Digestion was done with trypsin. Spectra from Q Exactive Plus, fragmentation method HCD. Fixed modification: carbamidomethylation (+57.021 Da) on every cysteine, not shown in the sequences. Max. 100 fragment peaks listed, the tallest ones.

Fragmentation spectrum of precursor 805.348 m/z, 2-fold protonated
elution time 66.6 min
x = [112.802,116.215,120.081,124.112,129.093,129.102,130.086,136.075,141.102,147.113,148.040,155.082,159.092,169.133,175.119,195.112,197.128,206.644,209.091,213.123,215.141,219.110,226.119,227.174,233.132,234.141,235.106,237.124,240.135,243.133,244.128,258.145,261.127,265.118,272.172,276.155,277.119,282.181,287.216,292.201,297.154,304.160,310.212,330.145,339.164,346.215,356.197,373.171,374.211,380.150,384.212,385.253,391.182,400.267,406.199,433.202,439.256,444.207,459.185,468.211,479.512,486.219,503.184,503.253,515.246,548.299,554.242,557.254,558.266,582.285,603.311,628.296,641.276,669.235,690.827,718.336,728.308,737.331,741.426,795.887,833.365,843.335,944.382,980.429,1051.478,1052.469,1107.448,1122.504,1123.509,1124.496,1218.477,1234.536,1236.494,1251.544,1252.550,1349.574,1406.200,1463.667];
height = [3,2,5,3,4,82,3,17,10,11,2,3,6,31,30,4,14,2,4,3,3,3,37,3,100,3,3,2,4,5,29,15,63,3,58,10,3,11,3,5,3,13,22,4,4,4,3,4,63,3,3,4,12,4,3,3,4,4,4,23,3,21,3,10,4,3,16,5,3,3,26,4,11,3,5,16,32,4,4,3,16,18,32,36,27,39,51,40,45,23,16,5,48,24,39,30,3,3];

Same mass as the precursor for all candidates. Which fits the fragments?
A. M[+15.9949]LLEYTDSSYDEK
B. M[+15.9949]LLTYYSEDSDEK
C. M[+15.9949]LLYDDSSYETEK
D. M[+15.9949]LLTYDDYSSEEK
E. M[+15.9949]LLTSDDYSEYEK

Answer A: M[+15.9949]LLEYTDSSYDEK. Matches (b and y ions) = 14 for A, 7 for B, 6 for C, 6 for D and 6 for E.

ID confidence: near certain
Ion assignments: y1-H2O = 129.10 | y1-NH3 = 130.09 | immonium Y = 136.08 | y1 = 147.11 | b2-CH4SO = 197.13 | a2 = 233.13 | y2-H2O = 258.15 | b2 = 261.13 | y2 = 276.16 | b3-CH4SO = 310.21 | a3 = 346.22 | b3-H2O = 356.20 | y3-H2O = 373.17 | b3 = 374.21 | y3 = 391.18 | LEY internal = 406.20 | b4-CH4SO = 439.26 | b4 = 503.25 | y4 = 554.24 | y5 = 641.28 | y6 = 728.31 | y7 = 843.34 | y8 = 944.38 | y9 = 1107.45 | y10-H2O = 1218.48 | y10 = 1236.49 | y11 = 1349.57